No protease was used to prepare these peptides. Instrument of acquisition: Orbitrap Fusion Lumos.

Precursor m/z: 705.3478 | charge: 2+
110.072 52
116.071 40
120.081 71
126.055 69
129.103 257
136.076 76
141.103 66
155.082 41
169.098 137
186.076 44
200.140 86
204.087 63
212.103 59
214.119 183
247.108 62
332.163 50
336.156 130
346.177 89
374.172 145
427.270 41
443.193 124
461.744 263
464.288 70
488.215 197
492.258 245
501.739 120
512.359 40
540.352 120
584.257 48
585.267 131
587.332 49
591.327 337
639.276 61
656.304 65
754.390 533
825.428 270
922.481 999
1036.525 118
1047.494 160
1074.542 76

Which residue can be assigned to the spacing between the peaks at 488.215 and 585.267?
A difference of 97.052 is observed; it matches proline (P), residue mass 97.053.

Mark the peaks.
- 336.156: y3 +PGY
- 492.258: y4 +R
- 591.327: y5 +V
- 754.390: y6 +Y
- 825.428: y7 +A
- 922.481: y8 +P
- 461.744: y8++
- 1036.525: y9 +N
- 374.172: b3 +(pyro)-QYV
- 488.215: b4 +N
- 585.267: b5 +P
- 656.304: b6 +A
- 1074.542: b9 +YVR
- 639.276: b6-NH3
- 247.108: a2
- 346.177: a3
- 141.103: internal-PA-CO
- 155.082: internal-PG
- 169.098: internal-PA
- 212.103: internal-NP
- 214.119: internal-VN
- 332.163: internal-PAY
- 587.332: internal-PAYVR
- 136.076: immonium Y

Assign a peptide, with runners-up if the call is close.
{"(pyro)-QYVNPAYVRPGY": "high, 99%"}

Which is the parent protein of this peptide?
Larval cuticle protein A2B-like (LOC103516677, A0A1S3DFD7), residues 12 to 23.

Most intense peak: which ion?
That's y8 at m/z 922.481, in other words the last 8 residues (PAYVRPGY), charge 1+.